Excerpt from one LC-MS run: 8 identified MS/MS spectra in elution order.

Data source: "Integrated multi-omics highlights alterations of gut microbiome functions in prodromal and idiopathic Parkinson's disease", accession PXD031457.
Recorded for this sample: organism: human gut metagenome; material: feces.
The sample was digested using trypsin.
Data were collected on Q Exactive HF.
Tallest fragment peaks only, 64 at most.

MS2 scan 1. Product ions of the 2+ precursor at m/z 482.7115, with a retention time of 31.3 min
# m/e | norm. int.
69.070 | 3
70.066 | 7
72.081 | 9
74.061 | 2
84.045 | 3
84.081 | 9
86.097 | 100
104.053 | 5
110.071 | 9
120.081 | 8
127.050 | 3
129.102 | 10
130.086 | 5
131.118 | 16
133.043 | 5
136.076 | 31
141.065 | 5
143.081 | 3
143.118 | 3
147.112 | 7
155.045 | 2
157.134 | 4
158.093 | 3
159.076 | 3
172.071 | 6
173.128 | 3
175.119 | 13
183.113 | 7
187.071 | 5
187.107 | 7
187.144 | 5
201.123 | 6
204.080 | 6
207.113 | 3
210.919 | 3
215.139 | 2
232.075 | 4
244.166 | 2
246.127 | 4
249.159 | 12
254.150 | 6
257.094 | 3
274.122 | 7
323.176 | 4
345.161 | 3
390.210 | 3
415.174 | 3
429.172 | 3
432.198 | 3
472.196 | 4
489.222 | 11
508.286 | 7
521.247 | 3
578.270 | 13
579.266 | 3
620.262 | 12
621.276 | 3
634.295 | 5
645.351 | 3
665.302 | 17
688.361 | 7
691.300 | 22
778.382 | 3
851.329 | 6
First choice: IC[Carbamidomethyl]AMGPC[Carbamidomethyl]R - 99%
PTMs: carbamidomethylation on C2 and carbamidomethylation on C7 | Chemical formula: C37H65N13O11S3 | Theoretical neutral mass: 963.4089 Da | Observed mass: 963.408 Da
Annotation:
70.066,immonium P
86.097,immonium L/I
104.053,immonium M
133.043,immonium C(cam)
158.093,y1-NH3
175.119,y1
204.080,int(C[Carbamidomethyl]A-CO)
232.075,int(C[Carbamidomethyl]A)
246.127,a2
274.122,b2
345.161,b3
415.174,y3-NH3
432.198,y3
472.196,y4-NH3
489.222,y4
620.262,y5
691.300,y6
851.329,y7

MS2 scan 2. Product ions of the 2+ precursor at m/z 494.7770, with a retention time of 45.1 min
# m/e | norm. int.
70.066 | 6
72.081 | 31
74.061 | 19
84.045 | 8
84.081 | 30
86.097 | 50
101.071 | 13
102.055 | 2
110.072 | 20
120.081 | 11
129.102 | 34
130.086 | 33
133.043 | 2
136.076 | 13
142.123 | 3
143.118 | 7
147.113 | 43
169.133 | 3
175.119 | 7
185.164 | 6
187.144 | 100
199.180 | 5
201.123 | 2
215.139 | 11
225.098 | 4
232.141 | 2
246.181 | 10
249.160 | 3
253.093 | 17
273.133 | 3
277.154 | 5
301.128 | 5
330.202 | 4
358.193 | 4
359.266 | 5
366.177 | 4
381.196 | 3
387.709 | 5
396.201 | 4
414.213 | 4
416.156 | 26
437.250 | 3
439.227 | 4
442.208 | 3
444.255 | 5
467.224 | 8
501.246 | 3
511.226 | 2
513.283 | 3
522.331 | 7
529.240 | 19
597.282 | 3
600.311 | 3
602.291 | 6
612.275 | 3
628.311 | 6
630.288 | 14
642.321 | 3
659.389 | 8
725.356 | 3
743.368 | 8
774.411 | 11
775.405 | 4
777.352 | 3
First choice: TLDHYLVK - 99%
PTMs: none | Chemical formula: C46H73N11O13 | Theoretical neutral mass: 987.5389 Da | Observed mass: 987.539 Da
Annotation:
72.081,immonium V
74.061,a1
84.081,immonium K-NH3
86.097,immonium L/I
110.072,immonium H
129.102,y1-H2O
130.086,y1-NH3
136.076,immonium Y
147.113,y1
187.144,a2
215.139,b2
225.098,int(DH-CO)
246.181,y2
249.160,int(YL-CO)
253.093,int(DH)
273.133,int(HY-CO)
277.154,int(YL)
301.128,int(HY)
330.202,y5^2
359.266,y3
366.177,int(LDH)
387.709,y6^2
414.213,int(HYL)
416.156,int(DHY)
439.227,a4
444.255,y7^2
467.224,b4
513.283,int(HYLV)
522.331,y4
529.240,int(LDHY)
602.291,a5
612.275,b5-H2O
630.288,b5
659.389,y5
725.356,b6-H2O
743.368,b6
774.411,y6

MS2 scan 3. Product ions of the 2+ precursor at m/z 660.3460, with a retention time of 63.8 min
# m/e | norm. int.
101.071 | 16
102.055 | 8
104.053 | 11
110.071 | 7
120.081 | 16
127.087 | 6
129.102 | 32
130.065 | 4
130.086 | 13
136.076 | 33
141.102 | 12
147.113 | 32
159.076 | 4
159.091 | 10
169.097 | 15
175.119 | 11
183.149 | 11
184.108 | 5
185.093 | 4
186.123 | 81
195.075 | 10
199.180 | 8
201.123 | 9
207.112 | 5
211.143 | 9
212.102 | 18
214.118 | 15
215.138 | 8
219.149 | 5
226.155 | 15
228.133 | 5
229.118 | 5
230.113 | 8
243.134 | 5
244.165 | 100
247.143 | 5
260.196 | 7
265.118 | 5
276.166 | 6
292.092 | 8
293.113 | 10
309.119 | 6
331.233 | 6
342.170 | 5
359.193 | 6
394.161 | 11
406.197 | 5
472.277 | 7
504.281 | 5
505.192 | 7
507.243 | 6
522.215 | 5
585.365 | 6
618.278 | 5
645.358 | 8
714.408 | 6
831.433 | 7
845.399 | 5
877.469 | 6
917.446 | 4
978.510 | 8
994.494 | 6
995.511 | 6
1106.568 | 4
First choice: NVQTYEIIDPK - 99%
PTMs: none | Chemical formula: C59H94N14O20 | Theoretical neutral mass: 1318.6769 Da | Observed mass: 1318.677 Da
Annotation:
101.071,immonium Q
102.055,immonium E
129.102,y1-H2O
130.086,y1-NH3
136.076,immonium Y
147.113,y1
186.123,a2
201.123,int(ID-CO)
212.102,int(QT-H2O)
214.118,b2
215.138,int(EI-CO)
226.155,y2-H2O
228.133,int(VQ)
229.118,int(ID)
230.113,int(QT)
243.134,int(EI)
244.165,y2
265.118,int(TY)
293.113,int(YE)
342.170,y3-NH3
359.193,y3
394.161,int(TYE)
406.197,int(YEI)
472.277,y4
507.243,int(TYEI)
585.365,y5
714.408,y6
877.469,y7
978.510,y8
1106.568,y9

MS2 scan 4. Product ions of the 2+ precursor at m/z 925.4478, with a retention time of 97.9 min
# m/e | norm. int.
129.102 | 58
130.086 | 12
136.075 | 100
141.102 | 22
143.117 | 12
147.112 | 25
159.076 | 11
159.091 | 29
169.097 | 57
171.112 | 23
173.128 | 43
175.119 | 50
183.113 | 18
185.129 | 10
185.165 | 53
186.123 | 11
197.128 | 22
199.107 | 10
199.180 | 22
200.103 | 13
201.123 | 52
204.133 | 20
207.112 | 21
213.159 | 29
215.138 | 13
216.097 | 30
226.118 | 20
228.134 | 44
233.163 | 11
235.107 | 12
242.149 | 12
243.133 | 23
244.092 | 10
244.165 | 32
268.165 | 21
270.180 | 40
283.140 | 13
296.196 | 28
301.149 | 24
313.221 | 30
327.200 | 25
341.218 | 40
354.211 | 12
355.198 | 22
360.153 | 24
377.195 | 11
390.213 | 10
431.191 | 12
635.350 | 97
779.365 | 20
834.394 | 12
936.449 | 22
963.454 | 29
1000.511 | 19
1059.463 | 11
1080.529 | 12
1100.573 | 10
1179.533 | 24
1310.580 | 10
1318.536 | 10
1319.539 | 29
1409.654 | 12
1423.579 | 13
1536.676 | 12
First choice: LSILDETDSGLDVDAMR - 90%
PTMs: none | Chemical formula: C76H128N20O31S | Theoretical neutral mass: 1848.8775 Da | Observed mass: 1848.881 Da
Annotation:
173.128,a2
175.119,y1
183.113,b2-H2O
201.123,b2
296.196,b3-H2O
377.195,y3
963.454,y9
1179.533,y11
1423.579,y13
1536.676,y14

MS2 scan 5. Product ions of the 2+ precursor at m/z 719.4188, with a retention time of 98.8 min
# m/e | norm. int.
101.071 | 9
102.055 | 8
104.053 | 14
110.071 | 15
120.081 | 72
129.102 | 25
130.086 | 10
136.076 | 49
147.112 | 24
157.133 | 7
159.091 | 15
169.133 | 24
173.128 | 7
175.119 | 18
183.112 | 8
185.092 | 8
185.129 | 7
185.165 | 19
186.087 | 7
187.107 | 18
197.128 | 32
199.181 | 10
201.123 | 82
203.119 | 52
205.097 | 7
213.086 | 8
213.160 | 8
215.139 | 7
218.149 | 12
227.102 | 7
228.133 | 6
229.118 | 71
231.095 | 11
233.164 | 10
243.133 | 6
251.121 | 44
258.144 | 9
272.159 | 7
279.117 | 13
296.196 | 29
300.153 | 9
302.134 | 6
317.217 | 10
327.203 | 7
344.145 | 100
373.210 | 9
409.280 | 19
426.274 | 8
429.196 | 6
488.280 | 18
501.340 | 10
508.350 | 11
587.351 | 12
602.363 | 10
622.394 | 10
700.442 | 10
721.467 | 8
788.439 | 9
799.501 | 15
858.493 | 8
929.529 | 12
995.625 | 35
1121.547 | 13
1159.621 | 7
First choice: DLDVPVVLVNVQK - 99%
PTMs: none | Chemical formula: C65H112N16O20 | Theoretical neutral mass: 1436.8239 Da | Observed mass: 1436.823 Da
Annotation:
101.071,immonium Q
129.102,y1-H2O
130.086,y1-NH3
147.112,y1
201.123,a2
229.118,b2
258.144,y2-NH3
296.196,int(VPV)
327.203,int(LVN)
344.145,b3
409.280,int(PVVL)
426.274,int(VLVN)
488.280,y4
508.350,int(PVVLV)
587.351,y5
622.394,int(PVVLVN)
700.442,y6
799.501,y7
995.625,y9
Another precursor seems to contribute: FMTEAELDALVAK [z=2] - y2 218.149, b2 279.117, y3 317.217, y5 501.340, y8 858.493, y9 929.529, y11 1159.621

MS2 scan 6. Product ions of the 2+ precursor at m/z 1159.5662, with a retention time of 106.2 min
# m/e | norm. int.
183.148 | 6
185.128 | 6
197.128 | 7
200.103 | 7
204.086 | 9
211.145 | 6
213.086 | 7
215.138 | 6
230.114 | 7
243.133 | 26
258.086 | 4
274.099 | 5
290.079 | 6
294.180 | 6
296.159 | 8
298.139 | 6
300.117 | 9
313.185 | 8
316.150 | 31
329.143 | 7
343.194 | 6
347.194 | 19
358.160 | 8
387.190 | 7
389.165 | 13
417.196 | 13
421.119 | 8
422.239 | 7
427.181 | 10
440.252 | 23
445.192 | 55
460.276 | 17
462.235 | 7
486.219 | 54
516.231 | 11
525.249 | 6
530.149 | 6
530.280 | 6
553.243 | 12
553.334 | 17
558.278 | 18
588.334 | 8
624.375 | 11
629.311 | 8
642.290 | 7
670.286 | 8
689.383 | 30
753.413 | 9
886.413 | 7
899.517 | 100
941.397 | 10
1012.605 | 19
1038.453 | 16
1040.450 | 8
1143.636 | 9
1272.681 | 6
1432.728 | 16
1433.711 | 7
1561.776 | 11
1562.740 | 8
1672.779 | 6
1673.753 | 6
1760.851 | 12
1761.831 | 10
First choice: SDIEIAQEC[Carbamidomethyl]EMLPITQIAEK - 99%
PTMs: carbamidomethylation on C9 | Chemical formula: C98H164N24O36S2 | Theoretical neutral mass: 2317.1181 Da | Observed mass: 2317.118 Da
Annotation:
183.148,int(LP-CO)
185.128,int(IA)
197.128,int(IT-H2O)
200.103,int(AQ)
211.145,int(LP)
215.138,int(IT)
230.114,int(TQ)
243.133,int(IE)
290.079,int(EC[Carbamidomethyl])
298.139,b3-H2O
313.185,int(IAQ)
316.150,b3
329.143,int(AQE)
347.194,y3
358.160,int(DIE)
417.196,a4
421.119,int(C[Carbamidomethyl]EM)
427.181,b4-H2O
440.252,int(PITQ)
445.192,b4
460.276,y4
530.280,a5
553.334,int(PITQI)
558.278,b5
588.334,y5
624.375,int(PITQIA)
629.311,b6
689.383,y6
886.413,b8
899.517,y8
1012.605,y9
1143.636,y10
1272.681,y11
1432.728,y12
1561.776,y13
1672.779,y14-NH3
1760.851,y15

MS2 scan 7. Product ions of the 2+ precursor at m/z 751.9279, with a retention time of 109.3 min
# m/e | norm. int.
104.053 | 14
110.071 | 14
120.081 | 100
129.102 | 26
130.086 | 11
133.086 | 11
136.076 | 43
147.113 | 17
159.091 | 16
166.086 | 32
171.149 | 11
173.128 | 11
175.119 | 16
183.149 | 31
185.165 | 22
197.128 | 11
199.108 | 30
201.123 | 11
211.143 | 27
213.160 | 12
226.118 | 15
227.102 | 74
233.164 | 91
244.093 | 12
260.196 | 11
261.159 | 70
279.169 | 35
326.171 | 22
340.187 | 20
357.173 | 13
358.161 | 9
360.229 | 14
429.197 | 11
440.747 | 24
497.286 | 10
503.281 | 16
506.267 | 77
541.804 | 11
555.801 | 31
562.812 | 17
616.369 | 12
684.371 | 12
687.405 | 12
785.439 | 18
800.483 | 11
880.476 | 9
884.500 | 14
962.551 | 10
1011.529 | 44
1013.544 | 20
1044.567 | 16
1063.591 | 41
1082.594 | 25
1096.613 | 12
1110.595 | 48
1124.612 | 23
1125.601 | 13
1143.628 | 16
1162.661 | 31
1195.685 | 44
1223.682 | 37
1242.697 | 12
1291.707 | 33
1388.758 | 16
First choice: FIVVDELALNEIK - 99%
PTMs: none | Chemical formula: C70H115N15O21 | Theoretical neutral mass: 1501.8392 Da | Observed mass: 1501.841 Da
Annotation:
120.081,immonium F
129.102,y1-H2O
130.086,y1-NH3
147.113,y1
233.164,a2
260.196,y2
261.159,b2
358.161,int(DEL)
360.229,b3
429.197,int(DELA)
503.281,y4
616.369,y5
687.405,y6
800.483,y7
1044.567,y9
1096.613,b10-H2O
1125.601,y10-H2O
1143.628,y10
1242.697,y11

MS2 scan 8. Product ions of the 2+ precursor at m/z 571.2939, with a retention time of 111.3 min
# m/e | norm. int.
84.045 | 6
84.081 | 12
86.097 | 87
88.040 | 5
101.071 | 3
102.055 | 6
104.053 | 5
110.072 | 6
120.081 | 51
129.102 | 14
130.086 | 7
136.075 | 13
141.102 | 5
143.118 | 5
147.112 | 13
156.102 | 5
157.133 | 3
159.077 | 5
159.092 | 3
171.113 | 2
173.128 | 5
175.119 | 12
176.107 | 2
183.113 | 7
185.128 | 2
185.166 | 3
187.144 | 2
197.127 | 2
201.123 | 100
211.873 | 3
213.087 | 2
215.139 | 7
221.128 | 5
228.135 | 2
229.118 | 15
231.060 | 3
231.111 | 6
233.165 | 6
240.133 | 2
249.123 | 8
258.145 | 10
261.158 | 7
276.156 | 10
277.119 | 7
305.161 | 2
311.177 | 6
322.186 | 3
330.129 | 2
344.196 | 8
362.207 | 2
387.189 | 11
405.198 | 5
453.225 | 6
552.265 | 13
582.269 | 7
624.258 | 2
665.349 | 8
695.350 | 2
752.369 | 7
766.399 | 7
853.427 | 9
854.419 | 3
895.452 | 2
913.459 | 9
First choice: DIFTLFEEK - 99%
PTMs: none | Chemical formula: C54H80N10O17 | Theoretical neutral mass: 1140.5703 Da | Observed mass: 1140.573 Da
Annotation:
84.045,immonium E-H2O
84.081,immonium K-NH3
86.097,immonium L/I
88.040,a1
102.055,immonium E
120.081,immonium F
129.102,y1-H2O
130.086,y1-NH3
147.112,y1
187.144,int(TL-CO)
197.127,int(TL-H2O)
201.123,a2
215.139,int(TL)
221.128,int(FT-CO)
229.118,b2
231.111,int(FT-H2O)
233.165,int(IF-CO)
249.123,int(FT)
258.145,y2-H2O
261.158,int(IF)
276.156,y2
277.119,int(FE)
344.196,int(IFT-H2O)
362.207,int(IFT)
387.189,y3-H2O
405.198,y3
552.265,y4
665.349,y5
766.399,y6
895.452,y7-H2O
913.459,y7